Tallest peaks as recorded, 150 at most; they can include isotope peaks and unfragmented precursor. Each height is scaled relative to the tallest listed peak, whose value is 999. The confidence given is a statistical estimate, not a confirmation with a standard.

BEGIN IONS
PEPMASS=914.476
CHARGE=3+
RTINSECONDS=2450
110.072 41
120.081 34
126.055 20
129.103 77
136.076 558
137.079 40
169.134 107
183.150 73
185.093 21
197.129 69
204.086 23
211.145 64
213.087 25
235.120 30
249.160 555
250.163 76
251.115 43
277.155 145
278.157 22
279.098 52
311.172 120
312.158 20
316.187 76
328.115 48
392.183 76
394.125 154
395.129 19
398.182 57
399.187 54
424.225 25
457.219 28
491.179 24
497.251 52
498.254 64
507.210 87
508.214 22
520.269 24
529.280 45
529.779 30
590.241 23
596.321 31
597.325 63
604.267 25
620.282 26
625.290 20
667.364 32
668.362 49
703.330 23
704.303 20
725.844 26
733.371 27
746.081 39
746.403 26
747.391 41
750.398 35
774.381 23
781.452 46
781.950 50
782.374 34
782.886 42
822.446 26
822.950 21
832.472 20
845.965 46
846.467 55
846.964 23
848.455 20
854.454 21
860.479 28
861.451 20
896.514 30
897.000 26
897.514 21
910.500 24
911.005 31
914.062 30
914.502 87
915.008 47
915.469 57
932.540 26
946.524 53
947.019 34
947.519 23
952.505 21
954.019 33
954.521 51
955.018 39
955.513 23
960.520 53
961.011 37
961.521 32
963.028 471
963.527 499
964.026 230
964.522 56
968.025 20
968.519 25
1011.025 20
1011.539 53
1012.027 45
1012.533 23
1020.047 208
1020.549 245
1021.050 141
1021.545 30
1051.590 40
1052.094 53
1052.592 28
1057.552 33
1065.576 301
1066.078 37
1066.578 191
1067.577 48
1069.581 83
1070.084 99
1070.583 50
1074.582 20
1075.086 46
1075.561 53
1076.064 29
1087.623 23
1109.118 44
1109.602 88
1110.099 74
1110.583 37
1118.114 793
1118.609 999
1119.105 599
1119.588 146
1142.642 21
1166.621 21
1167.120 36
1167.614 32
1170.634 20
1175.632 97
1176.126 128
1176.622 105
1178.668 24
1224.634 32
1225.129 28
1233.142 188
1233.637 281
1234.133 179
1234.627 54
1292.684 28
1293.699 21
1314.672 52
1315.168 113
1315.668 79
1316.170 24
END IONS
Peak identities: 316.187 = y3+ +PIS | 1065.576 = y9+ | 1178.668 = y10+ +I | 1292.684 = y11+ +N | 781.452 = y13++ +RI | 845.965 = y14++ +E | 963.028 = y16++ +PH | 1020.047 = y17++ +N | 1069.581 = y18++ +V | 1118.114 = y19++ +P | 1175.632 = y20++ +D | 1233.142 = y21++ +D | 1314.672 = y22++ +Y | 277.155 = b2+ +IY | 392.183 = b3+ +D | 507.210 = b4+ +D | 604.267 = b5+ +P | 703.330 = b6+ +V | 782.374 = b13++ | 1075.561 = b18++ | 954.019 = y16-H2O++ | 954.521 = y16-NH3++ | 1011.025 = y17-H2O++ | 1011.539 = y17-NH3++ | 1109.118 = y19-H2O++ | 1109.602 = y19-NH3++ | 1166.621 = y20-H2O++ | 1167.120 = y20-NH3++ | 1224.634 = y21-NH3++ | 249.160 = a2+ | 169.134 = internal PV-CO | 183.150 = internal IP-CO | 185.093 = internal DP-CO | 197.129 = internal PV | 211.145 = internal IP | 213.087 = internal DP | 235.120 = internal PH | 279.098 = internal YD | 311.172 = internal PVN | 312.158 = internal DPV | 328.115 = internal DDP | 394.125 = internal YDD | 491.179 = internal YDDP | 520.269 = internal PHER | 596.321 = internal YRYL | 747.391 = internal PHERIN | 750.398 = internal PGYRYL | 110.072 = Imm-H | 136.076 = Imm-Y | 137.079 = Imm-Y isotope | 250.163 = a2+ isotope | 278.157 = b2+ isotope | 395.129 = internal YDD isotope | 508.214 = b4+ isotope | 781.950 = y13++ isotope | 846.467 = y14++ isotope | 846.964 = y14++ 2nd isotope | 955.018 = y16-NH3++ isotope | 955.513 = y16-NH3++ 2nd isotope | 963.527 = y16++ isotope | 964.026 = y16++ 2nd isotope | 964.522 = y16++ 3rd isotope | 1020.549 = y17++ isotope | 1021.050 = y17++ 2nd isotope | 1021.545 = y17++ 3rd isotope | 1066.578 = y9+ isotope | 1067.577 = y9+ 2nd isotope | 1070.084 = y18++ isotope | 1070.583 = y18++ 2nd isotope | 1076.064 = b18++ isotope | 1110.099 = y19-NH3++ isotope | 1118.609 = y19++ isotope | 1119.105 = y19++ 2nd isotope | 1167.614 = y20-NH3++ isotope | 1176.126 = y20++ isotope | 1176.622 = y20++ 2nd isotope | 1225.129 = y21-NH3++ isotope | 1233.637 = y21++ isotope | 1234.133 = y21++ 2nd isotope | 1234.627 = y21++ 3rd isotope | 1315.168 = y22++ isotope | 1315.668 = y22++ 2nd isotope | 1316.170 = y22++ 3rd isotope
ID: IYDDPVNPHERINIPGYRYLPIS (99%)
Molecular formula: C126H189N33O36
Calculated monoisotopic mass: 2740.3973 Da
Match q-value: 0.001
Measured neutral mass: 2740.406 Da

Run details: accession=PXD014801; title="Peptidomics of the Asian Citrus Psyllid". The sample was prepared from Diaphorina citri. No protease was used to prepare these peptides. For these measurements the instrument was Orbitrap Fusion Lumos.